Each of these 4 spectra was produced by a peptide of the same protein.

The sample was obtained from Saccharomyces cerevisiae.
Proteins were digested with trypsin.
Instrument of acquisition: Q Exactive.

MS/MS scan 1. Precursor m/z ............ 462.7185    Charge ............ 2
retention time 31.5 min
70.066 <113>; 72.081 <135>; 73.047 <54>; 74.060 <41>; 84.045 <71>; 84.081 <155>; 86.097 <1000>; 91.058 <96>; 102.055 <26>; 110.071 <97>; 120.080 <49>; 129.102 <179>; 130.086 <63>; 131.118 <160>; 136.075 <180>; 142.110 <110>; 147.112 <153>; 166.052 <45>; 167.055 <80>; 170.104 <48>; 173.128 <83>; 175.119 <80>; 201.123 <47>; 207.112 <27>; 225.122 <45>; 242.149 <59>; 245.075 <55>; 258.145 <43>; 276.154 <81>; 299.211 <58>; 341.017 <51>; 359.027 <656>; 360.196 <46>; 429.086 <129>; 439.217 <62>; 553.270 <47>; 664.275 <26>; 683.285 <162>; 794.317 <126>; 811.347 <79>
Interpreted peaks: 147.112 = y1, 276.154 = y2, 439.217 = y3, 683.285 = y5, 811.347 = y6, 242.149 = b2, 129.102 = y1-18, 130.086 = y1-17, 258.145 = y2-18, 794.317 = y6-17, 225.122 = b2-17, 245.075 = internal DE, 84.045 = immonium E-18, 84.081 = immonium K-17, 86.097 = immonium L/I, 102.055 = immonium E, 136.075 = immonium Y
Top candidate: LQDEYEK - 99%

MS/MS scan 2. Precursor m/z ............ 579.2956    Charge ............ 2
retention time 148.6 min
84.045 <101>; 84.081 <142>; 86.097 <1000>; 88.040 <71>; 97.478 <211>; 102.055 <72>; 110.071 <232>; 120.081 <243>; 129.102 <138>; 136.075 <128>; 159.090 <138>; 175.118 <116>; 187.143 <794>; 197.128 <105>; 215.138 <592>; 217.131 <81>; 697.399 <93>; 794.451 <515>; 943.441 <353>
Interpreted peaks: 175.118 = y1, 697.399 = y5, 794.451 = y6, 943.441 = y7, 215.138 = b2, 197.128 = b2-18, 187.143 = a2, 86.097 = immonium L/I, 120.081 = immonium F, 136.075 = immonium Y
Top candidate: TLC(+45.99)PYFIVR - 99%

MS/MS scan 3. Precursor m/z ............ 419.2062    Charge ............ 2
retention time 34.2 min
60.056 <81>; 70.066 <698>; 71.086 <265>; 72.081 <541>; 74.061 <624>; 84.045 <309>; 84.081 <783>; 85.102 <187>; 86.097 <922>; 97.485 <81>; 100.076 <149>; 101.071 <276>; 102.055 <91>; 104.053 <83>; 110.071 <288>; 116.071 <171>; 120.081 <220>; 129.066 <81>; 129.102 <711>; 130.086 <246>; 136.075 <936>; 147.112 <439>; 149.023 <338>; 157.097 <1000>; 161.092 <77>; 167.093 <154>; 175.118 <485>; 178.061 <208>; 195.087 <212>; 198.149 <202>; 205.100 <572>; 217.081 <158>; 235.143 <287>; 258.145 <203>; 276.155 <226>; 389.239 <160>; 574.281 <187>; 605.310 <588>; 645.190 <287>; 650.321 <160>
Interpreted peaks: 147.112 = y1, 276.155 = y2, 389.239 = y3, 605.310 = y5, 129.102 = y1-18, 130.086 = y1-17, 258.145 = y2-18, 74.061 = a1, 205.100 = a2, 84.045 = immonium E-18, 84.081 = immonium K-17, 86.097 = immonium L/I, 102.055 = immonium E, 104.053 = immonium M
Top candidate: TMSEIEK - 99%

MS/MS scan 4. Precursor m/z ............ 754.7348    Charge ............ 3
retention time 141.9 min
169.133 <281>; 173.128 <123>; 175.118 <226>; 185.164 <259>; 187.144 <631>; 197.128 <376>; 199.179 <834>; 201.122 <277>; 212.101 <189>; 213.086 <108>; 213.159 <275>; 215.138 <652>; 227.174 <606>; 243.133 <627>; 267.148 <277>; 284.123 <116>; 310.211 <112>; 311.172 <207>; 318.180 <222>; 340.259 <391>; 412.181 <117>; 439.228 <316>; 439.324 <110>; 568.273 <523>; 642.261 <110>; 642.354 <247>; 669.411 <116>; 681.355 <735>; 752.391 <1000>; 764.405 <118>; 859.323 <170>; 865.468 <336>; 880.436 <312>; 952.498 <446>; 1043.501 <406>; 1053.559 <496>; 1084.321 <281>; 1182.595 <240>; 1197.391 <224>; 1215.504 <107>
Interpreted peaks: 175.118 = y1, 439.228 = y3, 568.273 = y4, 681.355 = y5, 752.391 = y6, 865.468 = y7, 952.498 = y8, 1053.559 = y9, 1182.595 = y10, 227.174 = b2, 340.259 = b3, 439.324 = b4, 669.411 = b6, 199.179 = a2, 173.128 = internal SL-28, 185.164 = internal LV-28, 201.122 = internal SL, 213.086 = internal PD, 213.159 = internal LV, 215.138 = internal LE-28, 243.133 = internal LE, 284.123 = internal PDA, 412.181 = internal PDAQ
Top candidate: LILVETPDAQETSLALETYR - 99%

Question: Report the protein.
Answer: General transcription and DNA repair factor IIH helicase subunit XPD/RAD3 (RAD3, P06839).

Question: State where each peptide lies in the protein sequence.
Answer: TMSEIEK (75-81), TLCPYFIVR (189-197), LQDEYEK (282-288), LILVETPDAQETSLALETYR (568-587).

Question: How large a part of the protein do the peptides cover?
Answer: 43/778 residues (6%).